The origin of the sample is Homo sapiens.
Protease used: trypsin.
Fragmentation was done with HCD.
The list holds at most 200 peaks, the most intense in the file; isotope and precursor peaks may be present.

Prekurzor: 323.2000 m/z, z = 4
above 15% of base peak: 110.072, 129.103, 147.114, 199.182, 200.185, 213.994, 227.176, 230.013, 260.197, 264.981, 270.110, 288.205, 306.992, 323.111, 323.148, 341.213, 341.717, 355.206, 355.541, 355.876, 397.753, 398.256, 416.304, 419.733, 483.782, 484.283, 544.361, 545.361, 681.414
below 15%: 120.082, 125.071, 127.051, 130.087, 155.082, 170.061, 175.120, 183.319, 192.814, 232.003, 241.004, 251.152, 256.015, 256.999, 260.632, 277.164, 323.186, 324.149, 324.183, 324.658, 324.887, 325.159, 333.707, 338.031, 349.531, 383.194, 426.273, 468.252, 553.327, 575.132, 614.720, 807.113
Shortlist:
1. LLPGDIHQIRK 99%
Modified residues: none; Formula: C58H100N18O15; Monoisotopic mass: 1288.7616 Da; Precursor error: +7.2 ppm; Explained intensity: 58%; Cleavages seen: 7 of 10; Protein's organism: Homo sapiens; Order not fixed by the main ion series: G4-D5, I9-R10
Peak annotations:
110.072: imm. H
129.103: y1-H2O
130.087: y1-NH3
147.114: y1
155.082: int(PG)
199.182: a2
200.185: a2 isotope
227.176: b2
251.152: int(IH)
270.110: int(PGD)
341.213: y5 2+
341.717: y5 2+ isotope
355.206: y9 3+
355.541: y9 3+ isotope
355.876: y9 3+ 2nd isotope
383.194: int(LPGD)
397.753: y6 2+
398.256: int(QIR)
416.304: y3
483.782: y8 2+
484.283: y8 2+ isotope
544.361: y4
545.361: y4 isotope
681.414: y5